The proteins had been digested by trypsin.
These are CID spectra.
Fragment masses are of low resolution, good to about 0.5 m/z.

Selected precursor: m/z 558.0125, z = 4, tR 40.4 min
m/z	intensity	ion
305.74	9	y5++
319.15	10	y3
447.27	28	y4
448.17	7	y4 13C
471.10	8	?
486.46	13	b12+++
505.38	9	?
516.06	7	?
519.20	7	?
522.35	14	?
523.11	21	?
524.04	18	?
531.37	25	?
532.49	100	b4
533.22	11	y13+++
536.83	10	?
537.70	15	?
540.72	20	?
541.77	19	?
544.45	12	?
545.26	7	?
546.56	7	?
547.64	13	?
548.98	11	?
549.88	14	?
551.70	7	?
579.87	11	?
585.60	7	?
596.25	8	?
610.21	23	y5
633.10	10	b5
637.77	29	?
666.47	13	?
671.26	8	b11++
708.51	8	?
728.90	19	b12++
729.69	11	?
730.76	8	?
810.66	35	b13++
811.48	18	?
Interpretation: (cam)-HLHSTHSELLEDYYQSGR
How sure: weak
Also possible: HLH(cam)STHSELLEDYYQSGR (very weak); H(cam)LHSTHSELLEDYYQSGR (very weak)
Localization is not certain.